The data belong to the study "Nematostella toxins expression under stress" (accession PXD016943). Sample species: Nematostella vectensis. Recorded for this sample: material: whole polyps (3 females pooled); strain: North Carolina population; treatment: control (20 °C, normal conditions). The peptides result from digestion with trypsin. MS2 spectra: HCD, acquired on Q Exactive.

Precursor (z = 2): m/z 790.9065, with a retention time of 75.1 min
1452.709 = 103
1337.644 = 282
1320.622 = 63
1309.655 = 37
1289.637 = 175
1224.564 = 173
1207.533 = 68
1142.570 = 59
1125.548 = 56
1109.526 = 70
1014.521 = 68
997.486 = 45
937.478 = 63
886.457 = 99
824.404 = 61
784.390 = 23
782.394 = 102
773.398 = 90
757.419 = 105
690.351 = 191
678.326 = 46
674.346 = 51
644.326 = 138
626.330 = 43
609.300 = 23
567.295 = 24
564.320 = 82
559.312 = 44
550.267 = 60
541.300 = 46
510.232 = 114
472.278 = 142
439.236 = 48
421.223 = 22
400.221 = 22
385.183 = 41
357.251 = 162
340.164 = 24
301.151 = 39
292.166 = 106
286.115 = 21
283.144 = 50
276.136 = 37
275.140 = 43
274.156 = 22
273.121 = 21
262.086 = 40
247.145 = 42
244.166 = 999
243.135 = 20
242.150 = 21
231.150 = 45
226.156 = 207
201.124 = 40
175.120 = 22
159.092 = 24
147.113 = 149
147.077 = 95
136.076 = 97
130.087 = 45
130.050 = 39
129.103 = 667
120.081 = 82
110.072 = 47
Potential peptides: {"KYFQQEIGDDLPK": "secure, 99%"}
Elemental formula: C72H109N17O23 | Theoretical neutral mass: 1579.7882 Da | Intensity explained: 78% | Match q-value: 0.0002 | Source protein: phosphoenolpyruvate carboxykinase (GTP) (NEMVEDRAFT_v1g166171, A7S417) | Organism: Nematostella vectensis
Annotation:
147.11,y1
244.17,y2
357.25,y3
472.28,y4
644.33,y6
757.42,y7
886.46,y8
1014.52,y9
1142.57,y10
1289.64,y11
1452.71,y12
292.17,b2
439.24,b3
567.30,b4
824.40,b6
937.48,b7
1109.53,b9
1224.56,b10
1337.64,b11
129.10,y1-H2O
130.09,y1-NH3
226.16,y2-H2O
997.49,y9-NH3
1125.55,y10-NH3
274.16,b2-H2O
275.14,b2-NH3
421.22,b3-H2O
550.27,b4-NH3
678.33,b5-NH3
1207.53,b10-NH3
1320.62,b11-NH3
1309.66,a11
782.39,precursor-NH3++
243.14,EI internal
276.14,FQ internal
120.08,imm(F)
136.08,imm(Y)